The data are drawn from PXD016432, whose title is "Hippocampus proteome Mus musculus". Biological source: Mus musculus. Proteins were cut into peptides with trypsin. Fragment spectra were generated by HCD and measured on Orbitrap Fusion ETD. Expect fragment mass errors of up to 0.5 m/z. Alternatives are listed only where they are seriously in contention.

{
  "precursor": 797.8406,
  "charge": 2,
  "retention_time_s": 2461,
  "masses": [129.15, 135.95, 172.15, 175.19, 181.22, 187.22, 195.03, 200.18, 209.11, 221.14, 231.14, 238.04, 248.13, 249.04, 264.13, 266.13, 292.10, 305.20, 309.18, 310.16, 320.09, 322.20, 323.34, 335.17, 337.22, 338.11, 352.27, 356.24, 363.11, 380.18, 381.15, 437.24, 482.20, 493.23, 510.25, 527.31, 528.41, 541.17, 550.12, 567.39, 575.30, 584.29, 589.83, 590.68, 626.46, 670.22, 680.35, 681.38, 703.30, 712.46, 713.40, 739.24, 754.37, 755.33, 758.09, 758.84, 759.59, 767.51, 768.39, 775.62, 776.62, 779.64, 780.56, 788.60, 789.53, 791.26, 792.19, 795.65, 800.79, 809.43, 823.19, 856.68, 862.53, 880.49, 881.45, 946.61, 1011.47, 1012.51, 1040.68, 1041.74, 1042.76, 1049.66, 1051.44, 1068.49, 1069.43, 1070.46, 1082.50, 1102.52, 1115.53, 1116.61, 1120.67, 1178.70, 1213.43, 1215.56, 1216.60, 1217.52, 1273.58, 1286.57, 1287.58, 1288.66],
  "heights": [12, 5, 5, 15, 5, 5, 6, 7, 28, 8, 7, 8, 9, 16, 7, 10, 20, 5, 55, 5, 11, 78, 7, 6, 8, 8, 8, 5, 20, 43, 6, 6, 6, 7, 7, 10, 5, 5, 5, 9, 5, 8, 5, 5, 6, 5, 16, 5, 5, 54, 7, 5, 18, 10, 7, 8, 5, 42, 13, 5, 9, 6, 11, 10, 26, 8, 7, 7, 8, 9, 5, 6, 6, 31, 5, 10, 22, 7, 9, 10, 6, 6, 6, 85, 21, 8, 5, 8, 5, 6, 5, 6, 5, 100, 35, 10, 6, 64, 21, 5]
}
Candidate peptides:
1. (+43.01)-QHAFGMAENEDFR | 0.90
Mass error: +2.3 ppm
Explained intensity: 58%
Backbone bonds with an ion: 11 of 12
Protein match: Synapsin-2 (Syn2, Q64332)
Location: 188-200
Peak annotations:
1215.56 y10
1068.49 y9
322.20 y2
1286.57 y11
309.18 b2
712.46 y12++
380.18 b3
1216.60 y10 M+1
880.49 y7
1011.47 y8
1069.43 y9 M+1
1287.58 y11 M+1
292.10 b2-NH3
363.11 b3-NH3
680.35 y5
175.19 y1
527.31 b4
809.43 y6
567.39 b5-NH3
352.27 a3
584.29 b5
510.25 b4-NH3
1273.58 b11
1051.44 y9-NH3
381.15 b3 M+1
437.24 y3
881.45 y7 M+1
681.38 y5 M+1
172.15 b1
305.20 y2-NH3
528.41 b4 M+1